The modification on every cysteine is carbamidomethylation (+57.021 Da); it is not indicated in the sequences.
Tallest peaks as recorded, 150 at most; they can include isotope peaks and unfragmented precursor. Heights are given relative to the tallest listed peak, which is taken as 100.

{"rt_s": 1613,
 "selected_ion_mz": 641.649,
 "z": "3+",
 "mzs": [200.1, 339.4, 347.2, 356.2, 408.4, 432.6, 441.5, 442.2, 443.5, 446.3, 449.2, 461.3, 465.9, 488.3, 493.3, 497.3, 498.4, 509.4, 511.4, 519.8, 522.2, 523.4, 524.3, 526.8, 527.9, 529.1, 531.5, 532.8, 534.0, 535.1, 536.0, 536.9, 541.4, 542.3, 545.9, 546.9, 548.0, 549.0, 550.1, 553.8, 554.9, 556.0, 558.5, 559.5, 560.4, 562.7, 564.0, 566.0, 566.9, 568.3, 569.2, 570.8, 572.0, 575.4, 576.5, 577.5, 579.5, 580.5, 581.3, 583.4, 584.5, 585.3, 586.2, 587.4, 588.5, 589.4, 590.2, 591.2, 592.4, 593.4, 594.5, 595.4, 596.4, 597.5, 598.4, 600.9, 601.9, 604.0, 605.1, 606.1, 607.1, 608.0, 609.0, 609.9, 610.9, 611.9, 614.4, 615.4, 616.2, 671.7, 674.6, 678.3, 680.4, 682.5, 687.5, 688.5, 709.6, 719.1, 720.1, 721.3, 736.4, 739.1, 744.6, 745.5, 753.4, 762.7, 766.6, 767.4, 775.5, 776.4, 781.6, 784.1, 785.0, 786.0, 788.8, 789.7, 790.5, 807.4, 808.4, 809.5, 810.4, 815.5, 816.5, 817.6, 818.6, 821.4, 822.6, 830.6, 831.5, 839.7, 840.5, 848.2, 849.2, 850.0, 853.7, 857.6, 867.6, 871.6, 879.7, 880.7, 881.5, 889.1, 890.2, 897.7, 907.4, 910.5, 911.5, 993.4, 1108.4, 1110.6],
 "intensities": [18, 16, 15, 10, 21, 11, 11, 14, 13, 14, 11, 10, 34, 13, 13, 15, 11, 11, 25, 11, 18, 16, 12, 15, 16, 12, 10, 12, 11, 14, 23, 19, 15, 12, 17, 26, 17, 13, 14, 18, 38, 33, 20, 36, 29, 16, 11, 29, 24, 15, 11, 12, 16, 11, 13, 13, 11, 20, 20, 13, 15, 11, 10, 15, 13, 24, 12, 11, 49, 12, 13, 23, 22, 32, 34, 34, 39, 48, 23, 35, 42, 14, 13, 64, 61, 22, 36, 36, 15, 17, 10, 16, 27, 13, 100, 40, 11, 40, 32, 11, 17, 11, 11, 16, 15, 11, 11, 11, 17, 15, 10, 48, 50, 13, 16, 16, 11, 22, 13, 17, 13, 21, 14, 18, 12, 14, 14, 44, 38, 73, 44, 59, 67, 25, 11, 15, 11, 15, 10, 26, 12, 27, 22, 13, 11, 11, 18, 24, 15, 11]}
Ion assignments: 347.2 [y3], 356.2 [b3], 446.3 [y4], 465.9 [y9²⁺], 497.3 [b9²⁺], 554.9 [b10²⁺], 559.5 [y5], 604.0 [y17³⁺], 678.3 [b6], 680.4 [y13²⁺], 687.5 [y7], 688.5 [y7 iso1], 788.8 [b15²⁺], 807.4 [b7], 808.4 [b7 iso1], 815.5 [y8], 816.5 [y8 iso1], 839.7 [b16²⁺], 848.2 [y16²⁺], 889.1 [b17²⁺], 993.4 [b9], 1108.4 [b10]
Call: NLQGENEGEDKGAIVTVK with a sodium ion in place of a proton (+21.982 Da); the site is not settled, probability 0.90
Precursor neutral mass: 1921.925 Da

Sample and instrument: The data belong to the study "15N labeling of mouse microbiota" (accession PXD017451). The study follows the in vivo turnover of gut microbiota proteins in mice by feeding a 15N-labelled diet and collecting stool over 10 time points. Heavy-labelled samples were mixed 1:1 with an unlabelled day 0 reference and analysed by metaproteomics with protein stable isotope probing. Stool protein extracted with SDS/urea buffer; day 0 light sample spiked 1:1 into each 15N-labelled sample; in-solution trypsin digestion; LC-MS/MS on LTQ Orbitrap Elite. Conditions of this sample: organism: Mus musculus gut microbiota; material: stool; treatment: 15N-labelled diet; mixture: labelled sample plus unlabelled day 0 reference. Protease used: trypsin. The spectra come from LTQ Orbitrap Elite, and fragmentation was by CID. MS2 resolution: low (0.5 m/z tolerance).